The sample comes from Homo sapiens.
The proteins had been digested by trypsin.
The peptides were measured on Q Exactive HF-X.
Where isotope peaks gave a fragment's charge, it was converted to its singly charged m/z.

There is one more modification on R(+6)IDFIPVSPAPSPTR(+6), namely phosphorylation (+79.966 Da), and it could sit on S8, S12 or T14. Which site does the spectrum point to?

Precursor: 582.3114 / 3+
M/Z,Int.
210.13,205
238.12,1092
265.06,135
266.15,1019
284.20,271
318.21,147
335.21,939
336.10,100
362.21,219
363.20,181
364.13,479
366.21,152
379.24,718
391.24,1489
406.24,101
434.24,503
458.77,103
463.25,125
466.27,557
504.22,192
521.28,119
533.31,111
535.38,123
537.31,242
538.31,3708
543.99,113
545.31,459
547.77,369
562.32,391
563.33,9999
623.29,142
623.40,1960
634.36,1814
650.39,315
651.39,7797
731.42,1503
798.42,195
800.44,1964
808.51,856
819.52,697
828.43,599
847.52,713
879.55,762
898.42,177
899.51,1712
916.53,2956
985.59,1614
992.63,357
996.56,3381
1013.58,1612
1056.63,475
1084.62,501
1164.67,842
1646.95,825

S8 bears the modification, and the peptide is R(+6)IDFIPVS(ph)PAPSPTR(+6). It is S8, and not S12, that fits y4 at 466.27 and y5 at 563.33. S8 fits y3 at 379.24, y4 at 466.27 and y5 at 563.33; the alternative, T14, fails to.

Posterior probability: 0.99
Identified fragments: y3 379.24, y4 466.27, y5 563.33, y6 634.36, y7 731.42, y7^2 366.21, y8 898.42, y10^2 547.77, b3 391.24, b4 538.31, b5 651.39, b7 847.52, y3-17 362.21, y5-18 545.31, y8-98 800.44, y9-98 899.51, y10-98 996.56, b4-17 521.28, b8-98 916.53, b8-98^2 458.77, b9-98 1013.58, b10-98 1084.62, a5 623.40, a7 819.52, int. S(ph)P 265.06, int. PAP 266.15, int. S(ph)PA 336.10, int. PVS(ph) 364.13